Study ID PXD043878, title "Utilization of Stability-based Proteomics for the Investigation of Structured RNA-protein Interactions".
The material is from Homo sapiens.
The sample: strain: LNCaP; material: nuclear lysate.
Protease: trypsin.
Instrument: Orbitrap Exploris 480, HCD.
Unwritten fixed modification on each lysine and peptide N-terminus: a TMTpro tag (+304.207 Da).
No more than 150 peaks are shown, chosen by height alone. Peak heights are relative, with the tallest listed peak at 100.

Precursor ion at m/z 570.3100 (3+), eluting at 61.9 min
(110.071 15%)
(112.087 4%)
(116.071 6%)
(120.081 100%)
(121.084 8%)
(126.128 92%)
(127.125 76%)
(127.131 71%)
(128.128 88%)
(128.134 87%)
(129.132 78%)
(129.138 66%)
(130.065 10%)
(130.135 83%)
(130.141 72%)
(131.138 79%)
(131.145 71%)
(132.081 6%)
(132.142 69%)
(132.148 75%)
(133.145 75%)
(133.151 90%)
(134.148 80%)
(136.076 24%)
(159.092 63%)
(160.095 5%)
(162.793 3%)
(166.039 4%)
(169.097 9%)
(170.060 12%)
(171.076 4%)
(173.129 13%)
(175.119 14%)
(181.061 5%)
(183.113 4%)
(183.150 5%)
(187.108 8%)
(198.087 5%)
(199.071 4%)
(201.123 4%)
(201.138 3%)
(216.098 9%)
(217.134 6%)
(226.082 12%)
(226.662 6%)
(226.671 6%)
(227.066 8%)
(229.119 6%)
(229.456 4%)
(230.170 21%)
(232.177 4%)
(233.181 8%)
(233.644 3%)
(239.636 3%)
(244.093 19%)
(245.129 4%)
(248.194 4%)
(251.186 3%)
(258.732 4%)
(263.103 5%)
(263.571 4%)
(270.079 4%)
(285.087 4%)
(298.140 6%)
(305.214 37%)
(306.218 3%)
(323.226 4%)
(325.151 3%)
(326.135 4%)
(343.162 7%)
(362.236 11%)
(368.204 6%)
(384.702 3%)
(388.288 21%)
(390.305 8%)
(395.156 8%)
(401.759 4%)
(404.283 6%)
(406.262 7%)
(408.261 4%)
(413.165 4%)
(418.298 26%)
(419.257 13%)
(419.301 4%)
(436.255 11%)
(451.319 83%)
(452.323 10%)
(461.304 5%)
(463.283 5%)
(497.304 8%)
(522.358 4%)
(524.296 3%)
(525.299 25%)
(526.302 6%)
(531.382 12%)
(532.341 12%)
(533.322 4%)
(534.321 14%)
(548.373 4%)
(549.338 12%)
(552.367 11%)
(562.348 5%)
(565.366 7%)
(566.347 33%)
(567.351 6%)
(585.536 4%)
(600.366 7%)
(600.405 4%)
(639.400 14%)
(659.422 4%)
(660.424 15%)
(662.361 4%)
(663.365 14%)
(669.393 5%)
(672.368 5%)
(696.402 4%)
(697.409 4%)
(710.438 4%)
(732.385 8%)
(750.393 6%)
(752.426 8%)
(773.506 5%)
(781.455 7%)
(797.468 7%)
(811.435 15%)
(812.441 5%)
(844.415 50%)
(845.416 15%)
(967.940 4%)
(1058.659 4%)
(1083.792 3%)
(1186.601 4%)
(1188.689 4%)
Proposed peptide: GYFGDIWDK
Chance of being right: 0.99
Modified residues: only the fixed ones; Elemental formula: C69[13C]14H119N13[15N]4O21; Calculated mass: 1707.9118 Da; Matched intensity: 72%; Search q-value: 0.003; Species: Homo sapiens; Precursor neutral mass: 1707.908 Da
Assignments: 120.081: Imm-F, 121.084: Imm-F M+1, 126.128: tag reporter, 127.125: tag reporter, 127.131: tag reporter, 128.128: tag reporter, 128.134: tag reporter, 129.132: tag reporter, 129.138: tag reporter, 130.135: tag reporter, 130.141: tag reporter, 131.138: tag reporter, 131.145: tag reporter, 132.142: tag reporter, 132.148: tag reporter, 133.145: tag reporter, 133.151: tag reporter, 134.148: tag reporter, 136.076: Imm-Y, 159.092: Imm-W, 160.095: Imm-W M+1, 305.214: intact tag, 306.218: intact tag M+1, 362.236: b1, 368.204: y3-NH3^2+, 451.319: y1, 452.323: y1 M+1, 497.304: a2, 525.299: b2, 526.302: b2 M+1, 566.347: y2, 567.351: y2 M+1, 672.368: b3, 752.426: y3, 844.415: b5, 845.416: b5 M+1